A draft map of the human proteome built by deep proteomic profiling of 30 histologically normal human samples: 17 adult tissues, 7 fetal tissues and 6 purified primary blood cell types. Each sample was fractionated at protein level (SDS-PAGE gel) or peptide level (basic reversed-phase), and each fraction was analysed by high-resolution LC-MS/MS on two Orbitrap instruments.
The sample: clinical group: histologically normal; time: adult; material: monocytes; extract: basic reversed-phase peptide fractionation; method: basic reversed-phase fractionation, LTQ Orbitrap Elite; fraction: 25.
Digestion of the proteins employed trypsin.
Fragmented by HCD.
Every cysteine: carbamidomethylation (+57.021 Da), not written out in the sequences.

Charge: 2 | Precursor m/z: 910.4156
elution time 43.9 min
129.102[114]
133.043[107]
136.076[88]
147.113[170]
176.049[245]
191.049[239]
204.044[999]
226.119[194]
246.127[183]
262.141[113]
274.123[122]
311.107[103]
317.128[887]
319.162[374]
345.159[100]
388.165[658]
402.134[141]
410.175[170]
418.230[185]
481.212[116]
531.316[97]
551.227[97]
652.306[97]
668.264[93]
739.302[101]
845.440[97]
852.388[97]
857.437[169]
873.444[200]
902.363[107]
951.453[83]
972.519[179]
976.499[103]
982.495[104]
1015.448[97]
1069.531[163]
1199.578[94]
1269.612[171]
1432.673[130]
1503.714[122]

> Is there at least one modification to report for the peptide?
Yes, list carbamylation on the N-terminus.

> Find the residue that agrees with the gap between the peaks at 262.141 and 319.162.
The observed gap, 57.021, agrees with the residue mass of glycine (G), 57.021.

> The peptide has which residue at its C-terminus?
Lysine, written K.

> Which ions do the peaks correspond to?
[(147.113, "y1+"), (262.141, "y2+"), (319.162, "y3+"), (418.230, "y4+"), (531.316, "y5+"), (845.440, "y8+"), (982.495, "y9+"), (1069.531, "y10+"), (1269.612, "y12+"), (1432.673, "y13+"), (1503.714, "y14+"), (204.044, "b1+"), (317.128, "b2+"), (388.165, "b3+"), (551.227, "b4+"), (129.102, "y1-H2O+"), (176.049, "a1+"), (133.043, "imm. C(cam)"), (136.076, "imm. Y")]

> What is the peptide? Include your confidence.
[Carbamyl]-CIAYAESHDQALVGDK 99%

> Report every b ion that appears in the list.
b1, b2, b3 and b4.

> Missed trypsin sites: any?
No.